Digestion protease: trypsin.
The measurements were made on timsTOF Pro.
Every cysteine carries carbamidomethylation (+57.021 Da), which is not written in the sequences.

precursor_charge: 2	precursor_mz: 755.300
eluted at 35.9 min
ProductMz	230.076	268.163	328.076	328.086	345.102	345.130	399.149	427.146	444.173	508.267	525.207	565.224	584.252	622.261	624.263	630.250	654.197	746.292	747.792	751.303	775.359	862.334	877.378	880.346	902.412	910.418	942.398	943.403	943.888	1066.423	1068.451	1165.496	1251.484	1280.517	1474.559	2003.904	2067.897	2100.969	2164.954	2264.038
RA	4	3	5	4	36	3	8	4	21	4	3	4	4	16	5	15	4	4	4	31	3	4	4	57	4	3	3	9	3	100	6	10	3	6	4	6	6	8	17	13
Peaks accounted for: y8 (1066.423); y7 (880.346); b3 (345.102); y6 (751.303); b4 (444.173); y5 (622.261); b5 (630.250); y9 (1165.496); y10 (1280.517); b3-NH3 (328.076); prec-H2O^2+ (746.292); y7-H2O (862.334); b2 (230.076); b4-NH3 (427.146); y8-NH3^2+ (525.207)
Best hit: DNDVWEESCAER
Est. probability: 0.99
PTMs: only the fixed ones
Formula: C60H88N18O26S
Calculated monoisotopic mass: 1508.5838 Da
Explained intensity: 70%
Backbone bonds with an ion: 6 of 11
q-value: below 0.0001
Protein: Fibrinogen alpha chain (fga, A0A8C9XMM1)
Measured neutral mass: 1508.585 Da